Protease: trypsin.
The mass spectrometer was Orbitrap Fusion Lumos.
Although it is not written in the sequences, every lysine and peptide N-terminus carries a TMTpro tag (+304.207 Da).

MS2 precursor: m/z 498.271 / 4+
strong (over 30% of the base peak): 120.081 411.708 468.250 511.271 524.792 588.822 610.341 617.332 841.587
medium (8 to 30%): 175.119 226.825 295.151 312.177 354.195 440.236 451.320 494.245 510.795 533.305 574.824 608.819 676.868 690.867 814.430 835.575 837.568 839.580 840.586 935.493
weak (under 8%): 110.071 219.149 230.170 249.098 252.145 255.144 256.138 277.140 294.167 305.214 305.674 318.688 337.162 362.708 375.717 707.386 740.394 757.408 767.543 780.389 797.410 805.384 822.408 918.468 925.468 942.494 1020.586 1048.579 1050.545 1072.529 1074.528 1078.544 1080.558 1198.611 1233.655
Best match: RMDDLLQGFVAQHR
Probability correct: 0.99
Close rivals: -
PTMs: only the fixed ones
Monoisotopic mass: 1989.0539 Da
Intensity explained: 74%
Precursor neutral mass: 1989.055 Da
Residues whose order the peaks leave open: R1-D3
Identified fragments:
mz,ion
411.71,b4²⁺
617.33,b8²⁺
511.27,y4
524.79,b6²⁺
120.08,F immonium
468.25,b5²⁺
610.34,y5
588.82,b7²⁺
440.24,y3
814.43,y7
175.12,y1
312.18,y2
354.20,b3²⁺
690.87,b9²⁺
608.82,b8-NH3²⁺
295.15,y2-NH3
494.25,y4-NH3
935.49,b5
757.41,y6
1233.66,b8
822.41,b4
1048.58,b6
110.07,H immonium
805.38,b4-NH3
256.14,y4²⁺
918.47,b5-NH3
1020.59,a6
337.16,int AQH
942.49,y8
925.47,y8-NH3
294.17,y2-H2O
797.41,y7-NH3
305.67,y5²⁺
305.21,tag ion
740.39,b10²⁺
707.39,b3